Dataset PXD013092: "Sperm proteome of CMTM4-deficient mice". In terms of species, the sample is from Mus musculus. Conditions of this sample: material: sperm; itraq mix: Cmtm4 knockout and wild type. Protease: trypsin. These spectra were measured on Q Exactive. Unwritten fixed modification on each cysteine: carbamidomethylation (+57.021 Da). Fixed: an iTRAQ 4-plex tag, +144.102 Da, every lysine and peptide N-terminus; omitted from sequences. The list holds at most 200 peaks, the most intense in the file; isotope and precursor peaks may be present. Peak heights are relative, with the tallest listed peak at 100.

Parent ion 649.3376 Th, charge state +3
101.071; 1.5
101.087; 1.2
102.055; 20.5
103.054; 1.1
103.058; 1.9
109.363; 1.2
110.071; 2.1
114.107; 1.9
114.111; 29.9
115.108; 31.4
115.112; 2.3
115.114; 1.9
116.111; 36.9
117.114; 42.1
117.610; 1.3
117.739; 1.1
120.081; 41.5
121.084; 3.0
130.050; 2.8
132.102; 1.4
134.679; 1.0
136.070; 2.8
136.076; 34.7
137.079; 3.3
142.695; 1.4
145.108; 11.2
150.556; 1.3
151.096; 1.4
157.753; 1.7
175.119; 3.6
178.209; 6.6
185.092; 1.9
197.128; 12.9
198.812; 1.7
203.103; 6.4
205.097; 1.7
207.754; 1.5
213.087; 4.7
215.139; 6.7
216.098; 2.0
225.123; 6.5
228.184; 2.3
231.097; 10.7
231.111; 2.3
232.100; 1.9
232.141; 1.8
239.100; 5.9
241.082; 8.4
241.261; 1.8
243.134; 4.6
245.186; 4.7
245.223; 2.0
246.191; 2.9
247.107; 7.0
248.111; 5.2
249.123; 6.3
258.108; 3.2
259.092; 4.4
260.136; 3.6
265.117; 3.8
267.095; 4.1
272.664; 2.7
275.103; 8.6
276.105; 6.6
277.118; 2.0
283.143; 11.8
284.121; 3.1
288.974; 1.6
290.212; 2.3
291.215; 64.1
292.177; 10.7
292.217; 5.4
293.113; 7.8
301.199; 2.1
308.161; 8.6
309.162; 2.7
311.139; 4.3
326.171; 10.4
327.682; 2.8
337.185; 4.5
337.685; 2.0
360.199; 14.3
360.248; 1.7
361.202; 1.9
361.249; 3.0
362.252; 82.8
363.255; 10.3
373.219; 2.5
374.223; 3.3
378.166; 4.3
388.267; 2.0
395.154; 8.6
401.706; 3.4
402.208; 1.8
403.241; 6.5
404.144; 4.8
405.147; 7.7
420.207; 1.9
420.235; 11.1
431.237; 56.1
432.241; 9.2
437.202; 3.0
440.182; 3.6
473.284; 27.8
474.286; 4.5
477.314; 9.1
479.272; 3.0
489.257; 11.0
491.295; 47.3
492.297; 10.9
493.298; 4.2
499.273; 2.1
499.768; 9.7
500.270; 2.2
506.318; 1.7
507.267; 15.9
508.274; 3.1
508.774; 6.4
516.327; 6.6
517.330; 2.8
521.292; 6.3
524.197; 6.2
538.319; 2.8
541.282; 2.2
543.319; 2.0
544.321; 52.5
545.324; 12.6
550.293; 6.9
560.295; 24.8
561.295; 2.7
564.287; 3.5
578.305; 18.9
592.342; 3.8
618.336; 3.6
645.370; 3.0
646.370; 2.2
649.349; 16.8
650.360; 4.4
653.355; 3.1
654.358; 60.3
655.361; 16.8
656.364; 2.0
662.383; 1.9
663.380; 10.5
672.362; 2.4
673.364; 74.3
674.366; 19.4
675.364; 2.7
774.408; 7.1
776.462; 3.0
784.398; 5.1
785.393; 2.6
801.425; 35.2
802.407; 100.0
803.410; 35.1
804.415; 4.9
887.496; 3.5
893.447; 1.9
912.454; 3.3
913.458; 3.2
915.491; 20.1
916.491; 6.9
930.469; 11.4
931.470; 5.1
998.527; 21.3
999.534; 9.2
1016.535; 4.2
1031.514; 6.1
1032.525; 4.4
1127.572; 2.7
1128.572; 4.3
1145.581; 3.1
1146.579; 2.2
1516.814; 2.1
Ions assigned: 101.071: immonium Q, 102.055: immonium E, 103.058: immonium E isotope, 114.107: tag reporter, 114.111: tag reporter, 115.108: tag reporter, 115.112: tag reporter, 115.114: tag reporter, 116.111: tag reporter, 117.114: tag reporter, 120.081: immonium F, 121.084: immonium F isotope, 136.076: immonium Y, 137.079: immonium Y isotope, 145.108: tag ion, 197.128: LT-H2O internal, 203.103: TE-CO internal, 213.087: TE-H2O internal, 215.139: LT internal, 225.123: LE-H2O internal, 231.097: TE internal, 232.100: TE internal isotope, 232.141: b1, 241.082: EE-H2O internal, 243.134: LE internal, 249.123: EF-CO internal, 259.092: EE internal, 265.117: YE-CO internal, 275.103: YE-H2O internal, 277.118: EF internal, 283.143: FY-CO internal, 291.215: y1, 292.217: y1 isotope, 293.113: YE internal, 311.139: FY internal, 327.682: y4++, 360.199: b2, 361.202: b2 isotope, 362.252: y2, 363.255: y2 isotope, 378.166: TEF internal, 403.241: a3, 431.237: b3, 432.241: b3 isotope, 440.182: EFY internal, 473.284: y3-H2O, 474.286: y3-H2O isotope, 491.295: y3, 492.297: y3 isotope, 493.298: y3 2nd isotope, 516.327: a4, 517.330: a4 isotope, 544.321: b4, 545.324: b4 isotope, 564.287: y8-NH3++, 645.370: a5, 646.370: a5 isotope, 654.358: y4, 655.361: y4 isotope, 656.364: y4 2nd isotope, 673.364: b5, 674.366: b5 isotope, 675.364: b5 2nd isotope, 774.408: a6, 784.398: b6-H2O, 801.425: y5, 802.407: b6, 803.410: b6 isotope, 804.415: b6 2nd isotope, 887.496: a7, 912.454: y6-H2O, 913.458: y6-H2O isotope, 915.491: b7, 916.491: b7 isotope, 930.469: y6, 931.470: y6 isotope, 998.527: b8-H2O, 999.534: b8-H2O isotope, 1016.535: b8, 1031.514: y7, 1032.525: y7 isotope, 1127.572: b9-H2O, 1145.581: b9, 1146.579: b9 isotope
Sequence: SQALEELTEFYEAK [99%]
Mods: only the fixed ones
Chemical formula: C82[13C]6H136N18[15N]2O29
Calculated monoisotopic mass: 1944.9924 Da
Share of listed intensity explained: 76%
Backbone bonds with an ion: 13 of 13
Species: Mus musculus